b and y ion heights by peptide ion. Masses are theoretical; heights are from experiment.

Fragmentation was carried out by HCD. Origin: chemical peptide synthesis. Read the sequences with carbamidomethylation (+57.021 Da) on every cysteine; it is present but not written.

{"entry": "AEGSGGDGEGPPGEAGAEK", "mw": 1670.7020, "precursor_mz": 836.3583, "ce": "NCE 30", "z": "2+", "peaks": [[147.113,9,"y1"],[201.087,14,"b2"],[258.108,7,"b3"],[276.155,6,"y2"],[345.140,9,"b4"],[404.214,19,"y4"],[475.251,26,"y5"],[574.210,11,"b7"],[604.294,5,"y6"],[661.315,11,"y7"],[664.292,8,"y15++"],[707.808,10,"y16++"],[736.318,32,"y17++"],[758.368,20,"y8"],[760.274,16,"b9"],[800.840,7,"y18++"],[817.296,14,"b10"],[855.421,74,"y9"],[912.442,100,"y10"],[914.349,5,"b11"],[1041.485,9,"y11"],[1068.423,6,"b13"],[1098.506,32,"y12"],[1213.533,14,"y13"],[1270.555,14,"y14"],[1327.576,20,"y15"],[1396.561,5,"b17"],[1471.630,10,"y17"]]}

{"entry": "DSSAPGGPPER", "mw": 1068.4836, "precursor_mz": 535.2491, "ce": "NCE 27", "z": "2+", "peaks": [[175.119,1,"y1"],[203.066,5,"b2"],[290.098,6,"b3"],[304.162,1,"y2"],[355.185,56,"y7++"],[361.135,5,"b4"],[390.704,7,"y8++"],[401.214,1,"y3"],[434.220,1,"y9++"],[458.188,1,"b5"],[477.736,1,"y10++"],[498.267,5,"y4"],[515.210,1,"b6"],[555.289,4,"y5"],[572.231,1,"b7"],[612.310,8,"y6"],[709.363,100,"y7"],[780.400,5,"y8"],[867.432,5,"y9"]]}

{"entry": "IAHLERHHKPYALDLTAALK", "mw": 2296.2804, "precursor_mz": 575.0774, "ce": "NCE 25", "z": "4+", "peaks": [[147.113,62,"y1"],[185.128,36,"b2"],[260.197,18,"y2"],[308.705,9,"y6++"],[322.187,26,"b3"],[331.234,24,"y3"],[374.881,12,"b9+++"],[402.271,38,"y4"],[461.586,33,"b11+++"],[485.265,47,"b12+++"],[497.770,12,"b8++"],[503.319,88,"y5"],[522.960,92,"b13+++"],[561.302,97,"b14+++"],[561.818,30,"b9++"],[564.314,11,"b5"],[588.337,18,"y11++"],[598.997,30,"b15+++"],[616.403,50,"y6"],[656.359,16,"b17+++"],[659.374,32,"y17+++"],[691.876,26,"b11++"],[705.060,64,"y18+++"],[727.394,64,"b12++"],[728.739,42,"y19+++"],[731.430,100,"y7"],[783.936,16,"b13++"],[841.450,58,"b14++"],[1019.553,16,"b18++"]]}